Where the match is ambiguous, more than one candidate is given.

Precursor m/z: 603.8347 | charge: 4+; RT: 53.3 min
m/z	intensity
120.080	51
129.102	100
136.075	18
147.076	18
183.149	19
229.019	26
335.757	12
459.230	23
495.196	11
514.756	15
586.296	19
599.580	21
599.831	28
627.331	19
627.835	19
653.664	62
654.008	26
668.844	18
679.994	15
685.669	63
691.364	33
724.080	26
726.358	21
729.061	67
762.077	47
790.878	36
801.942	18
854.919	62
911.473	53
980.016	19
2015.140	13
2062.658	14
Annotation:
136.075,imm. Y
599.580,parent-NH3 4+
599.831,parent-NH3 4+ isotope
653.664,y15 3+
668.844,y10 2+
691.364,y16 3+
726.358,y11 2+
729.061,y17 3+
762.077,y18 3+
790.878,y12 2+
854.919,y13 2+
911.473,y14 2+
980.016,y15 2+
Match: KVILHLKEDQTEYLEERRI [0.99]
Modified residues: none
Molecular formula: C107H178N30O33
Monoisotopic mass: 2411.3173 Da
Bond coverage: 9 of 18
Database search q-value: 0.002
From protein: Heat shock protein HSP 90-alpha (HSP90AA1, P07900)
Location: 185-203
Species: Homo sapiens
Measured neutral mass: 2411.310 Da

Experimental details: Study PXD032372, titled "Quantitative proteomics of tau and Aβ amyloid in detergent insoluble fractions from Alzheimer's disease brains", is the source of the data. Source species: Homo sapiens. Conditions of this sample: material: frontal cortex; clinical group: Alzheimer's disease. Proteolytic enzyme: Lys-N. Acquisition details: instrument Orbitrap Eclipse, fragmentation HCD.